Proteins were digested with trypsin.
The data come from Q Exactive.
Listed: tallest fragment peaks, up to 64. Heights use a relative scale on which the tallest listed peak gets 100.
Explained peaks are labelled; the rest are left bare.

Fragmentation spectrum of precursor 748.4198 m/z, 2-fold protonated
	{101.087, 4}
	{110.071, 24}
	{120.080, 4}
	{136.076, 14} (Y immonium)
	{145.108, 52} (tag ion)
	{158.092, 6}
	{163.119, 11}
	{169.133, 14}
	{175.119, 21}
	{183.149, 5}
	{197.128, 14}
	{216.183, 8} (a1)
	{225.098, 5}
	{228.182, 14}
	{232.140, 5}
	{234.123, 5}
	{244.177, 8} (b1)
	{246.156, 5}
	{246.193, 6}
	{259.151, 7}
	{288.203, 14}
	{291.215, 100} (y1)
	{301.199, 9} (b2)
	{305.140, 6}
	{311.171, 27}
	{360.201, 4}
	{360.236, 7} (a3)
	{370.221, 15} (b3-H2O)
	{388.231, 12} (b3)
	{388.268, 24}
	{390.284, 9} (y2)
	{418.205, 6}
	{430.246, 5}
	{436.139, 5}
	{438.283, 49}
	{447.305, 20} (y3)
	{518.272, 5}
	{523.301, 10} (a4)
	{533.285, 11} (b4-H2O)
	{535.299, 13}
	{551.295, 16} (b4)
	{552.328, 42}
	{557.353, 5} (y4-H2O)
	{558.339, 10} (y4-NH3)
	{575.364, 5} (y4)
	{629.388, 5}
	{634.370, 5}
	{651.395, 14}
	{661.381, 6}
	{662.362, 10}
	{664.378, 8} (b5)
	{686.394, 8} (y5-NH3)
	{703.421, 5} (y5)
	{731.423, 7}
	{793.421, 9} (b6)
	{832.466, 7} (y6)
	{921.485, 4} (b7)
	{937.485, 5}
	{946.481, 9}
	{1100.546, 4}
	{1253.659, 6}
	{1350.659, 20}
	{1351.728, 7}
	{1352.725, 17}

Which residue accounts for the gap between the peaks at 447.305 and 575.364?
The step is 128.059; glutamine (Q) has residue mass 128.059 and matches it.

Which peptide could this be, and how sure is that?
(+144.10)-VGSYLEQQGVK(+144.10)
Confidence: confident

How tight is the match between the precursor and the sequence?
-2.4 ppm, based on a calculated m/z of 748.4216.

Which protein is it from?
Thioredoxin reductase 3 (Txnrd3, Q99MD6), residues 389 to 399.

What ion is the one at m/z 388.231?
The signal at m/z 388.231 corresponds to b3, namely the first 3 residues (VGS), charge 1+.

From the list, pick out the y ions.
y1, y2, y3, y4, y5 and y6.